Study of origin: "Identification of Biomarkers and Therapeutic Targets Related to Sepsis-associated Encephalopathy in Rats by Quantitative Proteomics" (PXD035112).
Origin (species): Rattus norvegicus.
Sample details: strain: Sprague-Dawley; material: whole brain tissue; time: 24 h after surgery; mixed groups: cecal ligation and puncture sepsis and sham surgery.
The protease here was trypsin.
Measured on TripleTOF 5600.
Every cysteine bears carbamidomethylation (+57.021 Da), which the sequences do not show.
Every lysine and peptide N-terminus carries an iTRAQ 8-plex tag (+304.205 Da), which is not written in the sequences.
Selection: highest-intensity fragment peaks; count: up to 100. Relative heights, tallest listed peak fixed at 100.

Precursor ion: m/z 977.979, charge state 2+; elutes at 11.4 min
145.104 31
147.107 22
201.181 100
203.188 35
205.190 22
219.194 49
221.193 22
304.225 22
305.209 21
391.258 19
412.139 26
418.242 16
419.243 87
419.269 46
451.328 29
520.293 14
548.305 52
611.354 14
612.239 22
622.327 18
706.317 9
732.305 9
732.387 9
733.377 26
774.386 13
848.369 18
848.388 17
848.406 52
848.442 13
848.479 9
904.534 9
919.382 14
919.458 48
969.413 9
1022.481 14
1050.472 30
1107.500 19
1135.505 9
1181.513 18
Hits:
  NEGQDAMMYCK (almost certain, 99%)
Mods: only the fixed ones | Chemical formula: C67[13C]14H131N21[15N]2O26S3 | Theoretical neutral mass: 1953.9208 Da | Bond coverage: 7 of 10 | Source protein: Neuroplastin (Nptn, P97546) | Protein positions: 249-259 | Species: Rattus norvegicus | Precursor neutral mass: 1953.943 Da
Marked peaks: 611.354 is y2, 548.305 is b2, 733.377 is b4, 848.406 is b5, 919.458 is b6, 1050.472 is b7, 1181.513 is b8, 391.258 is a1, 520.293 is a2